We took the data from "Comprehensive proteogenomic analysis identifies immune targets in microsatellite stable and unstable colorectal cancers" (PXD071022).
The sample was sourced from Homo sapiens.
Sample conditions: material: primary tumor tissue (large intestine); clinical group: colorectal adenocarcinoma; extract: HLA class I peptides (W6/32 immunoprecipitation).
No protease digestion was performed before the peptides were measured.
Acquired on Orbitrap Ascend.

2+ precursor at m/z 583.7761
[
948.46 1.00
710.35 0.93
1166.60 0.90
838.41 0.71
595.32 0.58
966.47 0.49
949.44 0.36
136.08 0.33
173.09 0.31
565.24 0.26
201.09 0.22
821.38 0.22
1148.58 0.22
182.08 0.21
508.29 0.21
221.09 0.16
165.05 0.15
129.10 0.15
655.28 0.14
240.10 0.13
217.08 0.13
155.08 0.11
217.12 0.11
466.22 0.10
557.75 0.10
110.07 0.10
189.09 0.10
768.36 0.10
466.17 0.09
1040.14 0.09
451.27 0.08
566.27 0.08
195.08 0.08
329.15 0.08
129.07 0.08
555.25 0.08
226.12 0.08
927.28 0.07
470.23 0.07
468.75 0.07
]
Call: AEQQDSGRLY
Estimated confidence: secure, 99%
Other possibilities: none in contention
PTMs: none
Formula: C48H75N15O19
Mass error: +1.1 ppm
Intensity explained: 61%
Cleavages seen: 7 of 9
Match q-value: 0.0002
Protein match: Cell cycle and apoptosis regulator protein 2 (CCAR2, Q8N163)
Position in protein: 819-828
Species: Homo sapiens
Order not fixed by the main ion series: A1-E2, R8-L9
Fragment ions:
Imm-Y	136.08
a2	173.09
y1	182.08
b2	201.09
b3	329.15
y3	451.27
y4	508.29
y5	595.32
y6	710.35
y7-NH3	821.38
y7	838.41
y8-H2O	948.46
y8-NH3	949.44
y8	966.47